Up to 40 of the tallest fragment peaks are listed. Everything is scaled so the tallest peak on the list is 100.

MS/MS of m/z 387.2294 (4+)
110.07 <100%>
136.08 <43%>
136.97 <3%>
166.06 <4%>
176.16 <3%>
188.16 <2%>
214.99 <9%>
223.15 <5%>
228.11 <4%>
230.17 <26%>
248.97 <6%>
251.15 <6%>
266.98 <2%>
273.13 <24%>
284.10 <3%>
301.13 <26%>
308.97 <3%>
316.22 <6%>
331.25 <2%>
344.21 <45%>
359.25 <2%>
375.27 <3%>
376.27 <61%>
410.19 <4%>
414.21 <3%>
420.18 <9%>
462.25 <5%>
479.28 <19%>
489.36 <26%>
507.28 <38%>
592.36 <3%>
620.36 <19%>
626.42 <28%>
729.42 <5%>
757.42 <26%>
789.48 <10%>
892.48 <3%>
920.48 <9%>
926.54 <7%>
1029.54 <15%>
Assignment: [TMT6plex]-NYLHYHIK[TMT6plex]
Conf.: very strong, 99%
Modified residues: a TMT 6/10/11-plex tag on the N-terminus and a TMT 6/10/11-plex tag on K8; Theoretical neutral mass: 1544.8869 Da; Mass error: +1.0 ppm; Matched intensity: 87%; Bond coverage: 7 of 7; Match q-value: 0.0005; Order taken from the database: none
Interpreted peaks:
  376.27 y_1
  489.36 y_2
  626.42 y_3
  789.48 y_4
  926.54 y_5
  344.21 b_1
  507.28 b_2
  620.36 b_3
  757.42 b_4
  920.48 b_5
  359.25 y_1-NH3
  316.22 a_1
  479.28 a_2
  592.36 a_3
  729.42 a_4
  892.48 a_5
  223.15 internal LH-CO
  251.15 internal LH
  273.13 internal HY-CO
  301.13 internal HY
  414.21 internal YLH
  110.07 immonium H
  136.08 immonium Y
  230.17 tag ion

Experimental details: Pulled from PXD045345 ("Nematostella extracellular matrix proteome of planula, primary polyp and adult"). Species sampled: Nematostella vectensis. Recorded for this sample: material: decellularized mesoglea (extracellular matrix). Protease for the digest: trypsin. Mass spectrometer used: Q Exactive.